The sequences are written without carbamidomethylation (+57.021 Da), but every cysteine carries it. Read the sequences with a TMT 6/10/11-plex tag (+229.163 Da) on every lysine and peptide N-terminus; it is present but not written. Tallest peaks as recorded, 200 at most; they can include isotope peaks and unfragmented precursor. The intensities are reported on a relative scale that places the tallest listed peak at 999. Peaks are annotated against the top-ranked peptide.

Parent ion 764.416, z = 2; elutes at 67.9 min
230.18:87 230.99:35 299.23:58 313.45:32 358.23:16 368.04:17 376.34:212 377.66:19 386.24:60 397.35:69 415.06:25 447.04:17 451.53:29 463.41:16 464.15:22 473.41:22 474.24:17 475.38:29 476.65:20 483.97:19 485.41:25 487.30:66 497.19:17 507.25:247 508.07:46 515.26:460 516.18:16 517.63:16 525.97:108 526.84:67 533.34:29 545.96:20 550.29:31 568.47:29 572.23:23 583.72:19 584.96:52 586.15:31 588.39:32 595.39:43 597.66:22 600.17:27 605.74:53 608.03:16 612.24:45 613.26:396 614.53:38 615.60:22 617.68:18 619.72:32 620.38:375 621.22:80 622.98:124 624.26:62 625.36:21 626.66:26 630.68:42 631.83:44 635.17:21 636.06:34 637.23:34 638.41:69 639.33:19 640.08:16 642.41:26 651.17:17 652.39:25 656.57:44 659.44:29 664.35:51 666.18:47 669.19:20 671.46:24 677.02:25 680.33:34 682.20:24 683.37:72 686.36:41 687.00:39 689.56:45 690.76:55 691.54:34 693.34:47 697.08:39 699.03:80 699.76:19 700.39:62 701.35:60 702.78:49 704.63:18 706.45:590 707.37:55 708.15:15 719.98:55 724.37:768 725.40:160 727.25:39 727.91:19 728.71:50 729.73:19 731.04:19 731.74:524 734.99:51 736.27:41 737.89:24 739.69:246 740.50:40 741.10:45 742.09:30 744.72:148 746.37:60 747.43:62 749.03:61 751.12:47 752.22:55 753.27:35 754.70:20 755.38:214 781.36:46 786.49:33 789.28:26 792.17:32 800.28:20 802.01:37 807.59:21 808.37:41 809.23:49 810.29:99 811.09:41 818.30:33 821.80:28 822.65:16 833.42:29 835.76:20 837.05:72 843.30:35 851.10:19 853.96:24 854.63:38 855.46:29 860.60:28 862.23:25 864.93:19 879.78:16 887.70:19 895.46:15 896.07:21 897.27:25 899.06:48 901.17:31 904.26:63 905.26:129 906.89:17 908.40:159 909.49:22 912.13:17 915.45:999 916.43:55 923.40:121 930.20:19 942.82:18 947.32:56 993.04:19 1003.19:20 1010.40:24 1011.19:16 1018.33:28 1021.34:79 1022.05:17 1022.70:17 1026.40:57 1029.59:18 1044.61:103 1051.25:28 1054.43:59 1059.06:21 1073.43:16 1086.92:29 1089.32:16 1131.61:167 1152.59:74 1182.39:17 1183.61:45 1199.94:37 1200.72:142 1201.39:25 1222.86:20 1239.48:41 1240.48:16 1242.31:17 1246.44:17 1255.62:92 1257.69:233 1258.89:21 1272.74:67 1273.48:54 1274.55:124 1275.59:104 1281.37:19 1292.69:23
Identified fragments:
376.34,y1+
386.24,b2-H3PO4+
507.25,y2+
508.07,y2+ isotope
515.26,b3-H3PO4+
516.18,b3-H3PO4+ isotope
612.24,b4-H3PO4+
613.26,b3+
620.38,y3+
621.22,y3+ isotope
755.38,prec-H2O++
810.29,b6-H3PO4+
811.09,b6-H3PO4+ isotope
908.40,b6+
909.49,b6+ isotope
915.45,y6+
916.43,y6+ isotope
923.40,b7-H3PO4+
1044.61,y7+
1131.61,y8+
1152.59,b8+
ID: S[+79.9663]SEPVVIMK
Confidence: 95%
Mods: phosphorylation on S1; Formula: C59[13C]8H117N12[15N]2O21PS; Calculated monoisotopic mass: 1526.8185 Da; Share of listed intensity explained: 31%; Bonds covered: 6 of 8; Protein match: Proliferation marker protein Ki-67 (MKI67, P46013); Position in protein: 3041-3049; Observed mass: 1526.817 Da; Order not shown by the fragments: P4-V6

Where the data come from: The sample was prepared from Homo sapiens. Recorded for this sample: strain: HEK293T; material: cells; extract: phosphopeptide enrichment (Fe-NTA); fraction: 5. Enzyme: trypsin. Tandem mass spectra were obtained on Orbitrap Fusion Lumos by means of CID fragmentation. MS2 resolution: low (0.5 m/z tolerance).